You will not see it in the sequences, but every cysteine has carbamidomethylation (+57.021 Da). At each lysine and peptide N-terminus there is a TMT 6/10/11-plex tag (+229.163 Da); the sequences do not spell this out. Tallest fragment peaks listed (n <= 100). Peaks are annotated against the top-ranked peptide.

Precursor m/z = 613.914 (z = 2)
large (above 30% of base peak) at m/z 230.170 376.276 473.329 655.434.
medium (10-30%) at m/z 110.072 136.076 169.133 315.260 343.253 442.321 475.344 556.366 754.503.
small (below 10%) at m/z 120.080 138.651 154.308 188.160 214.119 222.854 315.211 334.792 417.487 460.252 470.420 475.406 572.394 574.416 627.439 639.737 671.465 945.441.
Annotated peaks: y1 +K 376.276, y2 +P 473.329, y3 +V 572.394, y4 +V 671.465, b1 +L 343.253, b2 +V 442.321, b3 +N 556.366, b4 +V 655.434, b5 +V 754.503, a1 315.260, a4 627.439, internal VN 214.119, tag ion 230.170
Leading candidate: LVNVVPK (very high)
Theoretical neutral mass: 1225.8164 Da | Explained intensity: 73% | Bonds covered: 6 of 6 | Protein's organism: Homo sapiens | Observed mass: 1225.813 Da | Specificity: one end was not made by the enzyme | Order not fixed by the main ion series: none

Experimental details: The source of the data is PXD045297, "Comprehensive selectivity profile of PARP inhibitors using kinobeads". Species sampled: Homo sapiens. Experimental condition: material: lysate mix of HEK293, K-562, HepG2 cells and placenta; method: kinobeads pull-down, TMT labelled. The digest was prepared with trypsin.